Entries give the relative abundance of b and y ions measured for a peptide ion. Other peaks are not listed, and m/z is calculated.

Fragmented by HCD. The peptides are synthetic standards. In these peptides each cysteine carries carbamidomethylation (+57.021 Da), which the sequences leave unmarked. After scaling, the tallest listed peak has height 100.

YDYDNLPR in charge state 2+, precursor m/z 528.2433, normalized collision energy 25
892.416;43 y7 / 881.368;1 b7 /
784.315;4 b6 / 777.389;100 y6 /
671.231;2 b5 / 614.326;43 y5 /
557.188;5 b4 / 499.299;33 y4 /
446.712;1 y7²⁺ / 442.161;5 b3 /
389.198;18 y6²⁺ / 385.256;13 y3 /
279.098;86 b2 / 272.172;54 y2 /
250.153;1 y4²⁺ / 175.119;5 y1

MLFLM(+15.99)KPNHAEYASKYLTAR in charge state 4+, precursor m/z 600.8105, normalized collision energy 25
889.442;1 b15²⁺ / 874.958;1 y15²⁺ /
825.394;1 b14²⁺ / 810.910;3 y14²⁺ /
781.878;1 b13²⁺ / 757.065;8 y19³⁺ /
719.370;43 y18³⁺ / 705.362;1 y12²⁺ /
670.347;9 y17³⁺ / 647.651;1 b16³⁺ /
636.833;1 y11²⁺ / 632.653;4 y16³⁺ /
623.351;3 y5 / 601.314;100 y10²⁺ /
583.641;1 y15³⁺ / 564.788;1 b9²⁺ /
540.943;1 y14³⁺ / 536.793;1 y9²⁺ /
460.288;2 y4 / 392.200;1 b3 /
347.204;1 y3 / 312.179;1 y5²⁺ /
245.132;9 b2

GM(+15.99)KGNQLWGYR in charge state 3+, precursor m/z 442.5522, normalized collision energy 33
745.366;3 b7 / 694.367;12 y5 /
632.282;14 b6 / 581.283;100 y4 /
561.296;3 y9²⁺ / 504.223;5 b5 /
497.249;2 y8²⁺ / 466.226;1 b8²⁺ /
395.204;56 y3 / 390.181;1 b4 /
338.182;4 y2 / 333.159;2 b3 /
316.645;6 b6²⁺ / 291.145;3 y4²⁺ /
252.615;2 b5²⁺ / 205.064;3 b2 /
175.119;21 y1 / 167.083;1 b3²⁺

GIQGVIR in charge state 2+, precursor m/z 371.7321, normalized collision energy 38
572.352;29 y5 / 444.293;76 y4 /
387.271;13 y3 / 288.203;31 y2 /
175.119;100 y1 / 171.113;25 b2

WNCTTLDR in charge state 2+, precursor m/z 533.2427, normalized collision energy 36
879.399;87 y7 / 765.356;71 y6 /
605.325;46 y5 / 504.278;42 y4 /
403.230;18 y3 / 290.146;26 y2 /
175.119;100 y1

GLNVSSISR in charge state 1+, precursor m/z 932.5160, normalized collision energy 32
671.372;15 b7 / 648.367;17 y6 /
558.288;25 b6 / 549.299;21 y5 /
471.256;16 b5 / 462.267;23 y4 /
384.224;38 b4 / 285.156;100 b3 /
262.151;27 y2 / 175.119;94 y1 /
171.113;19 b2

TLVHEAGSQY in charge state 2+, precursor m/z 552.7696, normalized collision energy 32
923.458;19 b9 / 890.400;8 y8 /
795.400;36 b8 / 791.332;3 y7 /
708.367;49 b7 / 654.273;1 y6 /
651.346;38 b6 / 580.309;51 b5 /
525.230;1 y5 / 462.233;2 b9²⁺ /
451.266;32 b4 / 398.203;6 b8²⁺ /
397.172;2 y3 / 396.170;1 y7²⁺ /
354.687;4 b7²⁺ / 326.177;2 b6²⁺ /
314.207;4 b3 / 310.140;6 y2 /
290.658;1 b5²⁺ / 215.139;37 b2 /
182.081;100 y1

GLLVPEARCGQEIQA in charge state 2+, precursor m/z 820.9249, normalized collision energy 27
1470.737;1 y13 / 1423.736;9 b13 /
1357.653;3 y12 / 1310.652;5 b12 /
1258.584;100 y11 / 1181.609;2 b11 /
1161.532;2 y10 / 1053.551;1 b10 /
1032.489;4 y9 / 996.530;1 b9 /
961.452;3 y8 / 836.499;2 b8 /
805.351;1 y7 / 776.401;2 b14²⁺ /
712.372;3 b13²⁺ / 680.398;1 b7 /
679.330;8 y12²⁺ / 655.830;4 b12²⁺ /
629.796;42 y11²⁺ / 609.361;1 b6 /
591.308;1 b11²⁺ / 480.318;1 b5 /
460.240;1 y4 / 383.265;24 b4 /
331.198;3 y3 / 284.197;96 b3 /
218.114;12 y2 / 171.113;7 b2

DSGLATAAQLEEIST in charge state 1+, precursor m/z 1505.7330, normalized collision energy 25
1386.675;28 b14 / 1303.674;2 y13 /
1299.643;100 b13 / 1186.559;80 b12 /
1133.568;2 y11 / 1062.531;5 y10 /
1057.516;35 b11 / 961.484;2 y9 /
928.473;56 b10 / 890.447;10 y8 /
819.409;12 y7 / 815.389;34 b9 /
687.331;20 b8 / 616.294;10 b7 /
545.257;3 b6 / 444.209;2 b5

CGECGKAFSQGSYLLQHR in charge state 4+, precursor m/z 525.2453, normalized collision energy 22
829.468;17 y6 / 773.327;19 b14²⁺ /
716.785;60 b13²⁺ / 703.862;19 y12²⁺ /
668.344;19 y11²⁺ / 666.405;57 y5 /
646.648;90 y17³⁺ / 635.253;57 b12²⁺ /
627.641;86 y16³⁺ / 594.810;90 y10²⁺ /
584.626;56 y15³⁺ / 553.320;100 y4 /
531.283;48 y14³⁺ / 487.264;58 y8²⁺ /
455.681;16 b8²⁺ / 445.898;11 y11³⁺ /
440.236;78 y3 / 415.238;20 y6²⁺ /
382.147;16 b7²⁺ / 312.178;19 y2 /
277.164;14 y4²⁺ / 277.161;14 y6³⁺ /
218.059;16 b2 / 175.119;19 y1

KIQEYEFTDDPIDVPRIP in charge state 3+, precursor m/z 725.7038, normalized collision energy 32
1269.563;21 b10 / 1154.536;8 b9 /
1136.595;5 y10 / 1021.568;7 y9 /
938.462;14 b7 / 906.541;34 y8 /
809.488;26 y7 / 791.393;27 b6 /
696.404;100 y6 / 662.351;11 b5 /
635.285;6 b10²⁺ / 581.377;47 y5 /
520.258;3 b8²⁺ / 499.287;6 b4 /
482.309;78 y4 / 453.774;27 y8²⁺ /
385.256;5 y3 / 370.245;8 b3 /
242.186;4 b2 / 241.658;5 y4²⁺ /
229.155;4 y2 / 116.071;22 y1